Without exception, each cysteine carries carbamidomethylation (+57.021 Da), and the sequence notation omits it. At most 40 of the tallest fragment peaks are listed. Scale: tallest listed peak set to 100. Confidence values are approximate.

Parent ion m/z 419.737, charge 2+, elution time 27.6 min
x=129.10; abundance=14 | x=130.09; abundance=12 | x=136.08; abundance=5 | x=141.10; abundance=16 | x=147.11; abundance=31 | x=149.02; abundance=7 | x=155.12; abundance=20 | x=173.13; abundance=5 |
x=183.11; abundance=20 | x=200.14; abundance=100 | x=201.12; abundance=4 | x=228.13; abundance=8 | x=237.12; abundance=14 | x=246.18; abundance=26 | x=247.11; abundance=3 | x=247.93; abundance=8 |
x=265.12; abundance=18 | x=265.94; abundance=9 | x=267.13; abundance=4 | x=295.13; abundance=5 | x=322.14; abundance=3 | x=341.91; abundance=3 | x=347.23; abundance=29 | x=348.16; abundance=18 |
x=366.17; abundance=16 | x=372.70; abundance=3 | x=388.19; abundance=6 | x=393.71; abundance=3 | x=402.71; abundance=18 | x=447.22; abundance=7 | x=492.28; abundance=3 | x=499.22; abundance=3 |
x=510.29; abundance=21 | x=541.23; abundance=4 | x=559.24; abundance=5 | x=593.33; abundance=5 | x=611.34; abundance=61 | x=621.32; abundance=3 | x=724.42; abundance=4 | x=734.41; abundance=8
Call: NITYTVK [firm, 99%]
Modified residues: none | Theoretical neutral mass: 837.4596 Da | Matched intensity: 76% | Source protein: Merozoite surface protein MSA180 (PF3D7_1014100, Q8IJQ4) | Measured neutral mass: 837.459 Da | Order not fixed by the main ion series: none
Peak assignments: 200.14 = a2; 611.34 = y5; 147.11 = y1; 347.23 = y3; 246.18 = y2; 510.29 = y4; 183.11 = internal TV-H2O; 265.12 = internal TY; 348.16 = internal TYT-H2O; 366.17 = internal TYT; 237.12 = internal TY-CO; 129.10 = y1-H2O; 130.09 = y1-NH3; 228.13 = b2; 136.08 = imm. Y; 173.13 = internal TV-CO; 593.33 = y5-H2O; 724.42 = y6; 201.12 = internal TV; 247.11 = internal TY-H2O; 492.28 = y4-H2O

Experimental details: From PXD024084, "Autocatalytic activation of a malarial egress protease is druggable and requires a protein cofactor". The biological source of the sample is Plasmodium falciparum 3D7. Digest: trypsin. Fragmentation was carried out by HCD, with Orbitrap Fusion Lumos as the instrument.